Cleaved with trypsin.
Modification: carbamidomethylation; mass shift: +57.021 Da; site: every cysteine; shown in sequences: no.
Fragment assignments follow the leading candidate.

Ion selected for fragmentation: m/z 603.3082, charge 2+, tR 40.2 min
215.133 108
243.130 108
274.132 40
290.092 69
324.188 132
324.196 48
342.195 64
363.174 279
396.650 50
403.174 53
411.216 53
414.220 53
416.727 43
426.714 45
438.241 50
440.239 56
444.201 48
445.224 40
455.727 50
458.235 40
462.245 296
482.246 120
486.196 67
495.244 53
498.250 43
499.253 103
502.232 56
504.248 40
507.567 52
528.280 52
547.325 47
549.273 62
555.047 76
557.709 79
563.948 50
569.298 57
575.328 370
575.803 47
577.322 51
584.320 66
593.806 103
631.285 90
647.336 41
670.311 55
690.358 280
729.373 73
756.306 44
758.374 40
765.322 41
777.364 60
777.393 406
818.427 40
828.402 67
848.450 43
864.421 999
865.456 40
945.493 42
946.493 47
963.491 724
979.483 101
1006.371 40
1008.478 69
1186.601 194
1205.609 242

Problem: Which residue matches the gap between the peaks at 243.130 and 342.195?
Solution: That is a gap of 99.065, so it matches valine (V) (residue mass 99.068).

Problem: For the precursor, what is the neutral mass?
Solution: The calculation (m/z − 1.00728) × 2 returns 1204.602 Da.

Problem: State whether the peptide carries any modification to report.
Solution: Modifications to report: none.

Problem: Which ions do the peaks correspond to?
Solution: 363.174 y3 +GMR; 462.245 y4 +V; 575.328 y5 +I; 690.358 y6 +D; 777.393 y7 +S; 864.421 y8 +S; 963.491 y9 +V; 482.246 y9(2+); 243.130 b2 +EI; 342.195 b3 +V; 631.285 b6 +SSD; 445.224 y4-17; 945.493 y9-18; 324.188 b3-18; 411.216 b4-18; 498.250 b5-18; 215.133 a2; 1205.609 prec; 946.493 y9-18 M+1

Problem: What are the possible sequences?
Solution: EIVSSDIVGMR (confident)

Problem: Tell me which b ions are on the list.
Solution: b2, b3 and b6.

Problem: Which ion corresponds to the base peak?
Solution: That peak, m/z 864.421, is y8: the last 8 residues (SSDIVGMR), charge 1+.

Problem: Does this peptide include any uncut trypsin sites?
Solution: Missed sites: 0.

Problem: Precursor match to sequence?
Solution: By calculation the m/z is 603.3134, which means an error of -8.6 ppm.